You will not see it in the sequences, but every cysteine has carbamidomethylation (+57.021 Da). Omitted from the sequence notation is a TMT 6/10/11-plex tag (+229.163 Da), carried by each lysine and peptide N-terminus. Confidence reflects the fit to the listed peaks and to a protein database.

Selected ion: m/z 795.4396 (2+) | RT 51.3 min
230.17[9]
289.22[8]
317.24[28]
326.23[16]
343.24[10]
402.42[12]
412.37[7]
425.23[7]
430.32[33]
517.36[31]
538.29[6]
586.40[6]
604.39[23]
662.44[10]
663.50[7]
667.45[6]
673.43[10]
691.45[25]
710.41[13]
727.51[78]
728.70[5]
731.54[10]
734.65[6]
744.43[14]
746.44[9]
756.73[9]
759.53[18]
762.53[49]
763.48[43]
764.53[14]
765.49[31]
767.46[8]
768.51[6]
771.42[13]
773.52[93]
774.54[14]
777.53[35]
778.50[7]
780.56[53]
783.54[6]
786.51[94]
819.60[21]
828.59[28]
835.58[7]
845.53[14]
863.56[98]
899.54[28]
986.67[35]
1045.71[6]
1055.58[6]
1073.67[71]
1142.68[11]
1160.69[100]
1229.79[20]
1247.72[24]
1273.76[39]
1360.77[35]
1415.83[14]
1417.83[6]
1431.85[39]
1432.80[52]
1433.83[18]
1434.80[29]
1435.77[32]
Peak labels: y3 +PAR 343.24 | y7 727.51 | y8 +T 828.59 | y9 +A 899.54 | y10 +S 986.67 | y11 +S 1073.67 | y12 +S 1160.69 | y13 +L 1273.76 | b1 +S 317.24 | b4 +LSS 604.39 | b5 +S 691.45 | b6 +A 762.53 | b7 +T 863.56 | b11 1247.72 | b13 +PA 1415.83 | y3-NH3 326.23 | y7-NH3 710.41 | b4-H2O 586.40 | b5-H2O 673.43 | b6-H2O 744.43 | b7-H2O 845.53 | b11-H2O 1229.79 | a1 289.22 | a2 402.42 | a6 734.65 | a7 835.58 | a9 1045.71 | y4 or b2 430.32 | y5 or b3 517.36 | b10-H2O or y12-H2O 1142.68 | parent-H2O^2 786.51 | y7 M+1 728.70
Top hit: SLSSSATPLSSPAR
Conf.: confident, 99%
PTMs: only the fixed ones
Molecular formula: C64[13C]4H117N18[15N]O24
Explained intensity: 59%
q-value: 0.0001
Protein: Proline-rich protein 36 (PRR36, Q9H6K5)
Taxon: Homo sapiens
Measured neutral mass: 1588.865 Da
Stretches of unproven order: P8-S11, P12-A13

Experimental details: The sample was prepared from Homo sapiens. Sample conditions: run type: fraction series; strain: Jurkat; material: cells; health: T-cell acute lymphoblastic leukemia cell line; time: 4 hours; tmt channels: vehicle (DMSO) x3, ALV1 1 µM, ALV2 1 µM; fraction: 21. Peptides were generated by digestion with trypsin. The spectra come from Orbitrap Fusion Lumos, and fragmentation was by CID. The fragment scans are low resolution (about ±0.5 m/z).